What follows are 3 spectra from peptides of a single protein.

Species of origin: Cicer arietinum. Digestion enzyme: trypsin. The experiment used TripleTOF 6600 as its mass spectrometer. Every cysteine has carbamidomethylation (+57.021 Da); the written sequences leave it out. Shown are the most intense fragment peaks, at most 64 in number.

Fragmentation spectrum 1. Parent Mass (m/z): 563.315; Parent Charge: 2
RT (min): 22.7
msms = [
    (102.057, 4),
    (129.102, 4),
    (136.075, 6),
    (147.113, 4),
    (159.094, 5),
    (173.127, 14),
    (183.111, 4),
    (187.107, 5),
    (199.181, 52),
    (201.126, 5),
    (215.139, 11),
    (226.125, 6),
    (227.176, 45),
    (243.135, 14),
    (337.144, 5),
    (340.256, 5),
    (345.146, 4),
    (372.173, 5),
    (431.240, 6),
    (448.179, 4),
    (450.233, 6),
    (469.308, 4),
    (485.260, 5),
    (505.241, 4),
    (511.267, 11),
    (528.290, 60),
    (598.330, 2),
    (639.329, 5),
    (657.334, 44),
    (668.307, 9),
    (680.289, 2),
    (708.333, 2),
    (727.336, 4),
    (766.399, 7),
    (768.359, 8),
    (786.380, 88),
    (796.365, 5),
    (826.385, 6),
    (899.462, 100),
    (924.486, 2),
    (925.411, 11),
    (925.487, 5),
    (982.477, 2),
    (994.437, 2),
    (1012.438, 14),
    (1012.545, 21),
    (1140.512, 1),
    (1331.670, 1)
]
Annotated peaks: 431.24 y3 +QQR, 528.29 y4 +P, 657.33 y5 +E, 786.38 y6 +E, 899.46 y7 +L, 450.23 y7++, 1012.55 y8 +L, 227.18 b2 +IL, 340.26 b3 +L, 469.31 b4 +E, 511.27 y4-NH3, 639.33 y5-H2O, 768.36 y6-H2O, 199.18 a2, 215.14 int LE-CO, 243.14 int LE, 485.26 int LLEE, 102.06 imm(E)
Putative IDs: {"ILLEEPQQR": "confident"}

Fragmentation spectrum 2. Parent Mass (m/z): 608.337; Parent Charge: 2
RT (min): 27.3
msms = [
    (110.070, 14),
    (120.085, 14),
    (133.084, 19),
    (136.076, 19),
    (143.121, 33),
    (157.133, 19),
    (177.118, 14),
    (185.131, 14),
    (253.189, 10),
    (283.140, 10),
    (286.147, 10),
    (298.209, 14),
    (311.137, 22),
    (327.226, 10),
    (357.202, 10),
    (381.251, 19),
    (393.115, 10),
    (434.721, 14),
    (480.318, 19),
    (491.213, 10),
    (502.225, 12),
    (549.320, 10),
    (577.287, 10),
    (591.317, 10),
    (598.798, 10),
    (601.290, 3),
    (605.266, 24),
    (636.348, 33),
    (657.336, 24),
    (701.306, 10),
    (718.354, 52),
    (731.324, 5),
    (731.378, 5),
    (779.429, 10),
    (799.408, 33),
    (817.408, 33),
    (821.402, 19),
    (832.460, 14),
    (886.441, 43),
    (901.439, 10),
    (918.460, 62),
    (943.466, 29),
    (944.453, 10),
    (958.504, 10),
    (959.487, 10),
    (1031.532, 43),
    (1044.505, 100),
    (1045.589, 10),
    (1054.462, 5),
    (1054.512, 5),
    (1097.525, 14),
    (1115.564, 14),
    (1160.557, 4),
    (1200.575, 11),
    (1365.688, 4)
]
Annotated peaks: 491.21 y4, 605.27 y5 +N, 718.35 y6 +L, 817.41 y7 +V, 918.46 y8 +T, 1031.53 y9 +L, 185.13 b2 +AI, 298.21 b3 +L, 701.31 y6-NH3, 799.41 y7-H2O, 901.44 y8-NH3, 381.25 b4-H2O, 480.32 b5-H2O, 157.13 a2
Putative IDs: {"AILTVLNSNDR": "confident"}

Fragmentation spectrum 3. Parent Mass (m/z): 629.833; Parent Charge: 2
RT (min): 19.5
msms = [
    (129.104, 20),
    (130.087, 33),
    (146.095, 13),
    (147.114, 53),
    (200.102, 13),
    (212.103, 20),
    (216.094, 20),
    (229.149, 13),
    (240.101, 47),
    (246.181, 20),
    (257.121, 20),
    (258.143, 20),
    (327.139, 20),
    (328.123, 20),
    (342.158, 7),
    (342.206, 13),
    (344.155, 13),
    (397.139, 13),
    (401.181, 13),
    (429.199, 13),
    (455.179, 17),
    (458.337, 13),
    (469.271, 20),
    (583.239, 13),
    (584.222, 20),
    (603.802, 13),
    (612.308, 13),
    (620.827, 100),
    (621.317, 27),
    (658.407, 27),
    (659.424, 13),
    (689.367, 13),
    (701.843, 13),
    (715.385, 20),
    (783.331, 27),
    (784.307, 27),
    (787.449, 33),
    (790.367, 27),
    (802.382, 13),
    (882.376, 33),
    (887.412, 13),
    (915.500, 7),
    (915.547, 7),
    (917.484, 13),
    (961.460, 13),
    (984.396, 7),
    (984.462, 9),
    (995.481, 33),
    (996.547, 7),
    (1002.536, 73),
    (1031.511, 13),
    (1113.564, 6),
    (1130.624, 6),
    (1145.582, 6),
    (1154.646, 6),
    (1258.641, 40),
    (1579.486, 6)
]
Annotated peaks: 147.11 y1 +K, 246.18 y2 +V, 458.34 y4 +VI, 658.41 y6 +AE, 787.45 y7 +E, 915.50 y8 +Q, 1002.54 y9 +S, 1130.62 y10 +Q, 257.12 b2 +QQ, 344.16 b3 +S, 130.09 y1-NH3, 229.15 y2-NH3, 1113.56 y10-NH3, 240.10 b2-NH3, 455.18 b4-NH3, 583.24 b5-H2O, 584.22 b5-NH3, 783.33 b7-H2O, 784.31 b7-NH3, 882.38 b8-H2O, 995.48 b9-H2O, 620.83 parent-H2O++, 621.32 parent-NH3++
Putative IDs: {"QQSQEAEVIVK": "confident"}

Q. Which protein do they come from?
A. Provicilin-like (LOC101510367, A0A1S2XYZ0).

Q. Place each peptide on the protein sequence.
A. AILTVLNSNDR (224-234), ILLEEPQQR (316-324), QQSQEAEVIVK (331-341).

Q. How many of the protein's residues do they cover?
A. They cover 31 of 558 residues (6%).